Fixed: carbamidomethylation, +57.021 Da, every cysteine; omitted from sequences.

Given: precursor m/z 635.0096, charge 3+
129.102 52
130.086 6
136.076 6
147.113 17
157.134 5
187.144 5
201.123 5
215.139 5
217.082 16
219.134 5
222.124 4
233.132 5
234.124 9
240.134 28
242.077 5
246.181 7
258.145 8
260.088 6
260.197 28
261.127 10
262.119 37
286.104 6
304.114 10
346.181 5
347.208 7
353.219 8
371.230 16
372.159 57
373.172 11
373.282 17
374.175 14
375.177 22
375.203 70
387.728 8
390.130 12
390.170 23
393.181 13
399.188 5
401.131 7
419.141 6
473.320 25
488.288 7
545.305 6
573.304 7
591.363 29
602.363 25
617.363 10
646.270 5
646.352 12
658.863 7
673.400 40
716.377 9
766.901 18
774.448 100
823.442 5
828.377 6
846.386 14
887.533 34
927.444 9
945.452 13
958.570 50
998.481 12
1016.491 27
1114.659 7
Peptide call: [+42.0106]-KITW[+15.9949]SDGVAITAEGIRK
Estimated probability: 0.90
Mods: acetylation on the N-terminus and oxidation on W4 | Molecular formula: C84H139N23O27 | Backbone bonds with an ion: 9 of 16 | Precursor neutral mass: 1902.007 Da | Order not fixed by the main ion series: K1-W4, S5-D6, G7-V8, G14-R16
Peak labels:
129.102 52 y1-H2O
130.086 6 y1-NH3
136.076 6 unknown
147.113 17 y1
157.134 5 unknown
187.144 5 unknown
201.123 5 unknown
215.139 5 unknown
217.082 16 unknown
219.134 5 unknown
222.124 4 unknown
233.132 5 unknown
234.124 9 unknown
240.134 28 unknown
242.077 5 int. SDG-H2O
246.181 7 unknown
258.145 8 unknown
260.088 6 int. SDG
260.197 28 unknown
261.127 10 unknown
262.119 37 unknown
286.104 6 unknown
304.114 10 unknown
346.181 5 unknown
347.208 7 unknown
353.219 8 unknown
371.230 16 unknown
372.159 57 unknown
373.172 11 unknown
373.282 17 unknown
374.175 14 unknown
375.177 22 unknown
375.203 70 unknown
387.728 8 y7^2
390.130 12 unknown
390.170 23 unknown
393.181 13 unknown
399.188 5 unknown
401.131 7 unknown
419.141 6 unknown
473.320 25 y4
488.288 7 unknown
545.305 6 unknown
573.304 7 unknown
591.363 29 unknown
602.363 25 y5
617.363 10 unknown
646.270 5 unknown
646.352 12 unknown
658.863 7 y13^2
673.400 40 y6
716.377 9 unknown
766.901 18 unknown
774.448 100 y7
823.442 5 unknown
828.377 6 unknown
846.386 14 unknown
887.533 34 y8
927.444 9 unknown
945.452 13 unknown
958.570 50 y9
998.481 12 unknown
1016.491 27 unknown
1114.659 7 y11

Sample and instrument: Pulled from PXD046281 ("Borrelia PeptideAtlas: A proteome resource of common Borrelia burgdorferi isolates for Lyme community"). Species of origin: Borreliella burgdorferi. Conditions of this sample: run type: fraction series; strain: B31-5A4; extract: total proteome, high pH reversed-phase fractionation; fraction: fraction 5.